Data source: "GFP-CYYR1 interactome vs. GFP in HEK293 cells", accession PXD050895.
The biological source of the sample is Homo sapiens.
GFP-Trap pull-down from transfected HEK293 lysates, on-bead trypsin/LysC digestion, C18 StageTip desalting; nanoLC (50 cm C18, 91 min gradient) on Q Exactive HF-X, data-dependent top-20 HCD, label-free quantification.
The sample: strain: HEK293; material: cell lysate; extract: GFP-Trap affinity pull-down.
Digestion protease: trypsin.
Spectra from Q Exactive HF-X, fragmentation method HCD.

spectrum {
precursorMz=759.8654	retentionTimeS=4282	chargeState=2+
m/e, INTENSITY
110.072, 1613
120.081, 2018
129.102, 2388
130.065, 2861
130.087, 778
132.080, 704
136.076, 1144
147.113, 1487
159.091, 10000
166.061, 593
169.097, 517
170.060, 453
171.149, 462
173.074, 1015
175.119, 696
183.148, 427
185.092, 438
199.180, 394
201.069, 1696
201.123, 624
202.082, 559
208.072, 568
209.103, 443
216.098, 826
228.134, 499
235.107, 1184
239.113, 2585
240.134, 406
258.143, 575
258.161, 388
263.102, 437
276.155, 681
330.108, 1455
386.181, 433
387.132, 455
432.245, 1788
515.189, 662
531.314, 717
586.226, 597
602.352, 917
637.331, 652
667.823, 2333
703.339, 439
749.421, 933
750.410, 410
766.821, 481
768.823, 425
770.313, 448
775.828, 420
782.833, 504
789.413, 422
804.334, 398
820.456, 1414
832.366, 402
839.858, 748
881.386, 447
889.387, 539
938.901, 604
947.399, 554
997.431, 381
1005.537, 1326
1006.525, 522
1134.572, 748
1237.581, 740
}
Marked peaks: 120.081 immonium F, 129.102 y1-H2O, 130.087 y1-NH3, 147.113 y1, 185.092 b2, 228.134 internal AVG, 258.143 y2-H2O, 276.155 y2, 387.132 internal PCEG, 432.245 y4, 515.189 internal PCEGQ, 531.314 y5, 586.226 internal PCEGQA, 602.352 y6, 667.823 y13(2+), 703.339 y14(2+), 749.421 y7, 770.313 b8, 820.456 y8, 1005.537 y10, 1134.572 y11, 1237.581 y12
Sequence: [Acetyl]-AAPCEGQAFAVGVEK - 0.99
Modified residues: acetylation on the N-terminus
Theoretical neutral mass: 1517.7184 Da
Mass error: -1.4 ppm
Bond coverage: 12 of 14
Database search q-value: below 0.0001
Taxon: Homo sapiens